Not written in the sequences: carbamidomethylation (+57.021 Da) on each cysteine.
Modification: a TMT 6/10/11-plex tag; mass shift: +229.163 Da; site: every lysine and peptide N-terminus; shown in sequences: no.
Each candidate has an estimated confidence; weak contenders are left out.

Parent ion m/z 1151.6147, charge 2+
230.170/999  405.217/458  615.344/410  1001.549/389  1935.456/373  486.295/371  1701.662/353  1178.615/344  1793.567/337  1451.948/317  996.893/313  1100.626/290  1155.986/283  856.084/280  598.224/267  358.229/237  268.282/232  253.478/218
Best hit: QQEWEAVVLIPFIDETR
Posterior probability: 90%
Close rivals: none
Chemical formula: C103[13C]4H165N24[15N]O31; Precursor mass error: -2.6 ppm; Cleavages seen: 4 of 16; Protein: 5'-3' exoribonuclease 1 (Xrn1, P97789); Position in protein: 557-573; Protein's organism: Mus musculus
Interpreted peaks: 405.217 y3, 358.229 b1, 486.295 b2, 615.344 b3, 230.170 whole tag

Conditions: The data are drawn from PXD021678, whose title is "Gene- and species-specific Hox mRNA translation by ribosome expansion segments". The sample analysed here came from Mus musculus. Recorded for this sample: strain: FVB; material: embryo lysate; time: embryonic day 11.5; extract: 4xS1m aptamer RNA pulldown, RNase A eluate. Proteins were cut into peptides with trypsin. MS2 spectra: HCD, acquired on LTQ Orbitrap Elite.